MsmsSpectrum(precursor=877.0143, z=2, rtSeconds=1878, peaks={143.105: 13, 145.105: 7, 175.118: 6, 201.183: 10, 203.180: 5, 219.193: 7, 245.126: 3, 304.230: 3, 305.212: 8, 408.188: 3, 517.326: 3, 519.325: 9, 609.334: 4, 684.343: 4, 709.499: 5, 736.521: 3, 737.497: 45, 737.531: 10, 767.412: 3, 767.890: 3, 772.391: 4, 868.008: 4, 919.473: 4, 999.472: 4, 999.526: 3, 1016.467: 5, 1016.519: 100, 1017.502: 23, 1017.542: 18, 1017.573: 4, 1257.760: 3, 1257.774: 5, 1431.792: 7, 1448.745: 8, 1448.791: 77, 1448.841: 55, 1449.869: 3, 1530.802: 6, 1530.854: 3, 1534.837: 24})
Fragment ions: 175.12: y1, 609.33: y5, 772.39: y6, 919.47: y7, 1016.52: y8, 1257.77: b5, 868.01: precursor-H2O++, 408.19: internal PFY, 305.21: cleaved tag
Proposed sequence: (itraq8)-K(itraq8)PFYLYTGR
Confidence in the match: 99%
Molecular formula: C70[13C]14H129N19[15N]2O19; Monoisotopic mass: 1752.0184 Da; Explained intensity: 27%; Bonds covered: 6 of 8; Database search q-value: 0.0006; From protein: Tryptophan--tRNA ligase, cytoplasmic (WARS1, A0ABI7XNA1); Location: 159-167; Taxon: Felis catus; Order not shown by the fragments: Y6-G8

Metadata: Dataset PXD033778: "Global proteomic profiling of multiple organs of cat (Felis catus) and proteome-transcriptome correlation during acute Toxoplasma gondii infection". The origin of the sample is Felis catus. The proteins had been digested by trypsin. These spectra were measured on TripleTOF 5600.